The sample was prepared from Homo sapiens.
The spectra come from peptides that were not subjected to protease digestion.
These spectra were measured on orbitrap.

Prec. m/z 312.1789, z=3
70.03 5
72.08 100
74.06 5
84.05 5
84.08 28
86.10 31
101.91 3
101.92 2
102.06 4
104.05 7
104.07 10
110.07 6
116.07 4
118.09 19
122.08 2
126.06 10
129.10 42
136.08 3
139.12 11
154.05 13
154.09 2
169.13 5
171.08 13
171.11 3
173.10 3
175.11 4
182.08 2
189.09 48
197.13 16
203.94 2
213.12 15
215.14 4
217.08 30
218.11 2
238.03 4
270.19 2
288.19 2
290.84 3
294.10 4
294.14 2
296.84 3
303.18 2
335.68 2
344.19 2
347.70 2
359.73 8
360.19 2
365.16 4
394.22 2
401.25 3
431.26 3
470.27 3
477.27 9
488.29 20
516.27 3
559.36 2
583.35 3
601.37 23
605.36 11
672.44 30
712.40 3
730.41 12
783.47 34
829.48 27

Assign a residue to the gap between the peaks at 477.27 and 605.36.
The distance between the peaks is 128.09, which fits the residue mass of lysine (K), 128.09.

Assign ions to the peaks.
{"y(1)": 118.09, "y(2)": 175.11, "y(5)": 477.27, "y(6)": 605.36, "y(6)(2+)": 303.18, "y(7)(2+)": 359.73, "b(2)": 217.08, "y(8)-H2O": 829.48, "a(2)": 189.09, "int. KSSG": 360.19, "int. KKSS": 431.26, "imm V": 72.08, "imm E-H2O": 84.05, "imm K-NH3": 84.08, "imm L/I": 86.10, "imm E": 102.06}

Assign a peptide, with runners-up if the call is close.
SEIKKSSGV, probability 98%